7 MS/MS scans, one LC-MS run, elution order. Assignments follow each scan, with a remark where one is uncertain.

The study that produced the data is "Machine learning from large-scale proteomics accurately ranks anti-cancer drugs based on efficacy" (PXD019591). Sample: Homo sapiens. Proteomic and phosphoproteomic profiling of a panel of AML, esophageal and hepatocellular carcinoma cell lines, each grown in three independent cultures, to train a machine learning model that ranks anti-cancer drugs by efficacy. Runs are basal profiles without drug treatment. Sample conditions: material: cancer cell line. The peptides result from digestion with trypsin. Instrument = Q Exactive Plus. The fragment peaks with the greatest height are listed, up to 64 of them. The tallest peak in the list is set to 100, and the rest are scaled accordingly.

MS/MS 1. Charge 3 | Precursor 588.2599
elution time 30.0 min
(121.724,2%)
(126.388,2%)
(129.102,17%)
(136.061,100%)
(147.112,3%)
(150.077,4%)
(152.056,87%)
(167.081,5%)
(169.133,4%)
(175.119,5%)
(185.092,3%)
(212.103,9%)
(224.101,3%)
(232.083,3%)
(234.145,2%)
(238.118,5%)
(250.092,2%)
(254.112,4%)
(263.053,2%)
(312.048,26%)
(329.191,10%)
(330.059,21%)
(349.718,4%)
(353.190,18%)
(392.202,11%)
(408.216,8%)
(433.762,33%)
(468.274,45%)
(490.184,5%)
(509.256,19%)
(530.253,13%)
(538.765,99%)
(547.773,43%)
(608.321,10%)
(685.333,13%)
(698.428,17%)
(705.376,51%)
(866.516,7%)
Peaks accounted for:
ion	m/z
y1 +K	147.112
y2 +S	234.145
y5 +STS	509.256
y6 +V	608.321
y7 +P	705.376
y7²⁺	353.190
y1-H2O	129.102
y8-H2O²⁺	408.216
b2-H3PO4	167.081
b3-H3PO4	254.112
Match: S[Phospho]PSVS[Phospho]PSKQPVSTSSK
Conf.: tentative, 50%
Also possible: SPS[Phospho]VS[Phospho]PSKQPVSTSSK, speculative, 20%; SPSVS[Phospho]PS[Phospho]KQPVSTSSK, speculative, 10%; S[Phospho]PSVSPS[Phospho]KQPVSTSSK, speculative, 5%
The site of the modification is ambiguous.

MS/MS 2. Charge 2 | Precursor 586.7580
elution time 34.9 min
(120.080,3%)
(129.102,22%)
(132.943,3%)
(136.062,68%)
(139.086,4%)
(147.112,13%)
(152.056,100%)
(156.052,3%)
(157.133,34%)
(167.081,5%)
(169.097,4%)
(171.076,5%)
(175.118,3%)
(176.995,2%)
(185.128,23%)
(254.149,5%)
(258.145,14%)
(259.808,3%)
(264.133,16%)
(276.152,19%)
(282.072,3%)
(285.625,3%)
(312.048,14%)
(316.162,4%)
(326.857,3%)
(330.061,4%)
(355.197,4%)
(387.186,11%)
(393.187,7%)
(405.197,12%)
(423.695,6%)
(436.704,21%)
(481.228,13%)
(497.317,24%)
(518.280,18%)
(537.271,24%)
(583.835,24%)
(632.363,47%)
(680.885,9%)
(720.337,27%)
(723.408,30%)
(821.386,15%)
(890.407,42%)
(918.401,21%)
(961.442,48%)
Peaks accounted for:
ion	m/z
y1 +K	147.112
y2 +E	276.152
y3 +E	405.197
y4 +I	518.280
y6 +SD	720.337
y7 +T	821.386
b2 +LA	185.128
y1-H2O	129.102
y2-H2O	258.145
y3-H2O	387.186
y8-H3PO4	890.407
y9-H3PO4	961.442
y9-H3PO4²⁺	481.228
b3-H3PO4	254.149
b4-H3PO4	355.197
a2	157.133
Match: LAS[Phospho]TSDIEEK
Conf.: firm, 99%

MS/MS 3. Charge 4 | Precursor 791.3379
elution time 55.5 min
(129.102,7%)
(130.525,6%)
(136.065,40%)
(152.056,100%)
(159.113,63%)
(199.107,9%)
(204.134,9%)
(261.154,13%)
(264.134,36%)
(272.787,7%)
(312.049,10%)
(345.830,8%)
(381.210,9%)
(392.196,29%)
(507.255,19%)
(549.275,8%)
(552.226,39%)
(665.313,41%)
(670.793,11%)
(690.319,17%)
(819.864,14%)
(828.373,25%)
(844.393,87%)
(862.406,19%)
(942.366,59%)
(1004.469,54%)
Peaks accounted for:
ion	m/z
y2 +GK	204.134
y3 +G	261.154
y4 +M	392.196
y5 +C[Carbamidomethyl]	552.226
y6 +I	665.313
y7 +Y	828.373
y18²⁺	1004.469
y1-H2O	129.102
a2	159.113
Match: SVT[Phospho]PDSLGHT[Phospho]PPARGEEELSNYIC[Carbamidomethyl]MGGK
Conf.: speculative, 25%
Also possible: S[Phospho]VT[Phospho]PDSLGHTPPARGEEELSNYIC[Carbamidomethyl]MGGK, speculative, 20%; SVT[Phospho]PDS[Phospho]LGHTPPARGEEELSNYIC[Carbamidomethyl]MGGK, speculative, 15%; S[Phospho]VTPDSLGHT[Phospho]PPARGEEELSNYIC[Carbamidomethyl]MGGK, speculative, 10%
The site of the modification is ambiguous.

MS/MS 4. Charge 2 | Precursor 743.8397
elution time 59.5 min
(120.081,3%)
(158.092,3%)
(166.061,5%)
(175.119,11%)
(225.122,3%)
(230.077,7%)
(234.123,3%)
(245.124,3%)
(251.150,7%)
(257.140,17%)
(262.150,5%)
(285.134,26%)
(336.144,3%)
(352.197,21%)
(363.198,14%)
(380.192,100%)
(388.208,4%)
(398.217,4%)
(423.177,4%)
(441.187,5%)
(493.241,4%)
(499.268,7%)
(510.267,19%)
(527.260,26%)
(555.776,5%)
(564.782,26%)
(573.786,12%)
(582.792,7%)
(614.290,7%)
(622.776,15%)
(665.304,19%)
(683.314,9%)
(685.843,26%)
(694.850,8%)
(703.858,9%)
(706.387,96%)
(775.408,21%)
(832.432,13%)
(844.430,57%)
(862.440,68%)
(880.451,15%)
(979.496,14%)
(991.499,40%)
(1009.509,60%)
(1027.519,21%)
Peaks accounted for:
ion	m/z
y1 +R	175.119
y2 +S	262.150
y3 +T	363.198
y4 +F	510.267
y6 +PV	706.387
y10²⁺	622.776
b3 +[Acetyl]-SIH	380.192
b4 +F	527.260
b5 +S	614.290
y1-NH3	158.092
y2-NH3	245.124
y4-NH3	493.241
y7-H3PO4	775.408
y7-H3PO4²⁺	388.208
y8-H3PO4	862.440
y9-H3PO4	1009.509
y10-H3PO4²⁺	573.786
b2-H2O	225.122
b6-H3PO4	683.314
a3	352.197
a4	499.268
parent-H3PO4²⁺	694.850
int IH	251.150
int HF-CO	257.140
int HF	285.134
int IHF	398.217
imm F	120.081
Match: [Acetyl]-SIHFSS[Phospho]PVFTSR
Conf.: firm, 99%

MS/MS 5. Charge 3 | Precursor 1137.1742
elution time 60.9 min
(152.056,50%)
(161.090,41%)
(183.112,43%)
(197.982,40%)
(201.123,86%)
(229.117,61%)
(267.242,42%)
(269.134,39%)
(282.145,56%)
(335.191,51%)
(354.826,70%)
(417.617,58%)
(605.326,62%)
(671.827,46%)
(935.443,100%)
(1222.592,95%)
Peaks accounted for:
ion	m/z
y3 +TSK	335.191
y6 +QAA	605.326
y9 +SQD	935.443
y12 +SSL	1222.592
b2 +EV	229.117
b3-H2O	282.145
a2	201.123
Match: EVAATEEDVTRLPS[Phospho]PTS[Phospho]PFSSLSQDQAATSK
Conf.: speculative, 25%
Also possible: EVAAT[Phospho]EEDVTRLPS[Phospho]PTSPFSSLSQDQAATSK, speculative, 5%; EVAAT[Phospho]EEDVTRLPSPTS[Phospho]PFSSLSQDQAATSK, speculative, 5%
The site of the modification is ambiguous.

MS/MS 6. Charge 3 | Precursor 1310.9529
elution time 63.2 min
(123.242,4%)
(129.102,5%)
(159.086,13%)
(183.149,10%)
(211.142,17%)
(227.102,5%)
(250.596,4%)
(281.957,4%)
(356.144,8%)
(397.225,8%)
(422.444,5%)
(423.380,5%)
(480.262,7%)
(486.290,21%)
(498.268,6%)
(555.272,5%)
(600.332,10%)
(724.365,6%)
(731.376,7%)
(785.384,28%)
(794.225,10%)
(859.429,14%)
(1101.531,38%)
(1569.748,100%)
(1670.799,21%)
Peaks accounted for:
ion	m/z
y4	486.290
y5 +N	600.332
y6 +M	731.376
y8 +GA	859.429
y10 +NQ	1101.531
y14	1569.748
y14²⁺	785.384
y15 +T	1670.799
y1-H2O	129.102
int PL-CO	183.149
int PL	211.142
int PE	227.102
int PEE	356.144
int PLW	397.225
int PLWT	498.268
int PLWTPE	724.365
Match: SAGQENLETLKS[Phospho]PETQAPLWTPEEINQGAMNPLEK
Conf.: tentative, 40%
Also possible: S[Phospho]AGQENLETLKSPETQAPLWTPEEINQGAMNPLEK, speculative, 5%; SAGQENLETLKSPET[Phospho]QAPLWTPEEINQGAMNPLEK, speculative, 5%; SAGQENLET[Phospho]LKSPETQAPLWTPEEINQGAMNPLEK, speculative, 5%
The site of the modification is ambiguous.

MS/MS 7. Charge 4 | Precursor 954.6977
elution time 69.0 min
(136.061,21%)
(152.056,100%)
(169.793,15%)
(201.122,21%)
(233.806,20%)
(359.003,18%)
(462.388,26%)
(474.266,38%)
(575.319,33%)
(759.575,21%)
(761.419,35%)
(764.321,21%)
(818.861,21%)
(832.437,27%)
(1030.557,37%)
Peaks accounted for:
ion	m/z
y4	474.266
y5 +T	575.319
y7 +SV	761.419
y10 +PTA	1030.557
a2	201.122
Match: DISAQEGASPASLMAMGTTSPQLSLSSS[Phospho]PTASVTPTTR
Conf.: speculative, 15%
Also possible: DISAQEGAS[Phospho]PASLMAMGTTSPQLSLSSSPTASVTPTTR, speculative, 15%; DISAQEGASPASLMAMGTTS[Phospho]PQLSLSSSPTASVTPTTR, speculative, 5%
The site of the modification is ambiguous.